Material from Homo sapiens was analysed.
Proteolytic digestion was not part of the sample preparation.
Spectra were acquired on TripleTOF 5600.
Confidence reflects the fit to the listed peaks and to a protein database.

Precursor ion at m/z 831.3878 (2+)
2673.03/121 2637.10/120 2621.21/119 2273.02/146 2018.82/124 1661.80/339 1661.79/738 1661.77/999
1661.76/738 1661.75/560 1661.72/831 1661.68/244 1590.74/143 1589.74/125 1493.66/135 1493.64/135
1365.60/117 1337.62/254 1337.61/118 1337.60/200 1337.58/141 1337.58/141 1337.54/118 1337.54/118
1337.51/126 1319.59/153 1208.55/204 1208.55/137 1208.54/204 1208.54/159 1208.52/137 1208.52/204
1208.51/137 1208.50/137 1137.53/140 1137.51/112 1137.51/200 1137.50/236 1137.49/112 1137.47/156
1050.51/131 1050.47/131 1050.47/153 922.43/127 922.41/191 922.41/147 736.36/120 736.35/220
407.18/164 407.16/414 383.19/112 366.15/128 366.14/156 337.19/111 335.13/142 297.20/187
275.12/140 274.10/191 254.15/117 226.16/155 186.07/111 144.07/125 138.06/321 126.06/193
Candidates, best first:
  APGVEASGAGEARASTGSS, 0.90
Mods: none
Chemical formula: C65H108N22O29
Calculated monoisotopic mass: 1660.7653 Da
Intensity explained: 17%
Bonds covered: 8 of 18
From protein: Tumor necrosis factor receptor superfamily member 1B (TNFRSF1B, P20333)
Location: 350-368
Precursor neutral mass: 1660.761 Da
Peak annotations:
- y(8), 736.36
- y(10) +GE, 922.43
- y(12) +GA, 1050.47
- y(13) +S, 1137.51
- y(14) +A, 1208.55
- y(15) +E, 1337.60
- y(17) +GV, 1493.66
- y(18) +P, 1590.74
- y(15)-H2O, 1319.59
- prec, 1661.77